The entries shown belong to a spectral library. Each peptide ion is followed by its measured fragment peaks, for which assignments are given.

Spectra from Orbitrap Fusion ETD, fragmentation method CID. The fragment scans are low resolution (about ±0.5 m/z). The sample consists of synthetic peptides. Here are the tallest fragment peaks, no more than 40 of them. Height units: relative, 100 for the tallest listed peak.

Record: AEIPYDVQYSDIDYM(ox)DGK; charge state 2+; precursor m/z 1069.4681
586.34:3.7
629.39:8.6 y5
744.35:14.0 y6
788.35:9.9 b7
857.33:6.9 y7
880.72:3.7
903.67:3.8
904.51:4.5
912.96:100.0 y15++
913.96:5.0
916.46:8.0 b8
972.37:9.7 y8
977.46:16.3
1005.51:7.6
1007.49:26.4
1025.56:5.4
1037.22:11.8
1038.06:5.1
1041.59:4.3
1047.23:4.8
1050.82:3.7
1051.53:24.5 a9
1052.54:5.3
1059.57:22.5 y9
1060.56:11.0
1166.61:3.7 b10
1222.50:27.9 y10
1223.51:5.2 y10 13C
1281.52:3.6 b11
1332.67:8.0 y11-H2O
1333.58:16.1 y11-NH3
1334.59:4.6 y11-NH3 13C
1350.51:20.6 y11
1351.55:3.9 y11 13C
1394.61:7.1 b12
1449.62:12.4 y12
1450.59:4.8 y12 13C
1509.71:5.2 b13
1564.63:6.6 y13
1824.69:3.6 y15
Match confidence: 99%